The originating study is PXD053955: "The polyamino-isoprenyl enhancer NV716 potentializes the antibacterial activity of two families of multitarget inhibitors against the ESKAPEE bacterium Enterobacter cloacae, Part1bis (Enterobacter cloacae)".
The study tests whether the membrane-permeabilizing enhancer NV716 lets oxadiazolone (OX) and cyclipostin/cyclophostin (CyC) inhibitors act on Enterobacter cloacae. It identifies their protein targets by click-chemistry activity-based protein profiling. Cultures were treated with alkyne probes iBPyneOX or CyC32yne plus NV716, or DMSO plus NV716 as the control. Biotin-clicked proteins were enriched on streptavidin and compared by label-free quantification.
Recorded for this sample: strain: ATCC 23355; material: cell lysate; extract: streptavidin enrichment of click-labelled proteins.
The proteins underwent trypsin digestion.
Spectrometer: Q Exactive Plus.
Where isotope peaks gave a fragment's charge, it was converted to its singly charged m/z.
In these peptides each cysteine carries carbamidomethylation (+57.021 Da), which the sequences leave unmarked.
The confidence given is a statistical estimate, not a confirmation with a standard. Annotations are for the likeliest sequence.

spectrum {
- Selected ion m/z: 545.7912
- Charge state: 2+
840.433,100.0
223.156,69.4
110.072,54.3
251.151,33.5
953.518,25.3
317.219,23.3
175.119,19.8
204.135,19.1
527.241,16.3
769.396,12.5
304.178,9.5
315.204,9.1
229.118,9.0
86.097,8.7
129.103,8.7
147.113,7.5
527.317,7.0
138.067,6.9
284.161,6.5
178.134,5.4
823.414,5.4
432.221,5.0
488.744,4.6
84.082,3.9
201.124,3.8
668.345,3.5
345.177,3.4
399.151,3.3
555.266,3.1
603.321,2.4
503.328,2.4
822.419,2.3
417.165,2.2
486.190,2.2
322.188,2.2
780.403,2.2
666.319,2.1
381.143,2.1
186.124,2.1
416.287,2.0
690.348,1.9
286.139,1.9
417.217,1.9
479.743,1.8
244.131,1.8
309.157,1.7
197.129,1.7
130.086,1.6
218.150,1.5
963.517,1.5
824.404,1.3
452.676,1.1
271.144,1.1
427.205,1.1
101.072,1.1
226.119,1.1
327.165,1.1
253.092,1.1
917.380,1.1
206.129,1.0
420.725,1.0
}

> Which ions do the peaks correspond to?
y1 175.119, y3 427.205, y4 555.266, y5 668.345, y6 769.396, y7 840.433, y7++ 420.725, y8 953.518, b2 251.151, b3 322.188, y7-H2O 822.419, y7-NH3 823.414, b3-H2O 304.178, a2 223.156, internal HD 253.092, imm L/I 86.097, imm Q 101.072, imm H 110.072

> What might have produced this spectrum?
#1 HIATLQHDR, 99%

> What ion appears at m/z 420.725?
That peak, m/z 420.725, is y7++: the last 7 residues (ATLQHDR), charge 2+.